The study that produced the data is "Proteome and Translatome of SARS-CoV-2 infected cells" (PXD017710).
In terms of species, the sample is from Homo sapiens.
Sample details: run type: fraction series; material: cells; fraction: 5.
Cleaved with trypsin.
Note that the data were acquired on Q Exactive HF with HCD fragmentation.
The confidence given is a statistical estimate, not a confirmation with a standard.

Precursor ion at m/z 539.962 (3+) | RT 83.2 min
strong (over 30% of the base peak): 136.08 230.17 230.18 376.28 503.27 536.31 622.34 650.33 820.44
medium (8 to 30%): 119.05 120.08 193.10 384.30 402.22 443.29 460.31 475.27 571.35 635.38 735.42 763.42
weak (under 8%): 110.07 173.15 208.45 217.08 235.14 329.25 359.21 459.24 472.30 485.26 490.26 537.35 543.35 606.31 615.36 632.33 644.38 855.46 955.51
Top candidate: [+229.1629]-GDTFIGYVC[+57.0215]K[+229.1629], 0.99
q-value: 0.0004 | Source protein: EGF-like repeat and discoidin I-like domain-containing protein 3 (EDIL3, O43854) | Protein positions: 97-106 | Measured neutral mass: 1616.864 Da
Peak annotations: 120.08 = imm F, 136.08 = imm Y, 217.08 = int. DT, 230.17 = tag ion, 376.28 = y1, 402.22 = b2, 475.27 = a3, 485.26 = b3-H2O, 503.27 = b3, 536.31 = y2, 622.34 = a4, 632.33 = b4-H2O, 635.38 = y3, 650.33 = b4, 735.42 = a5, 763.42 = b5, 820.44 = b6, 855.46 = y5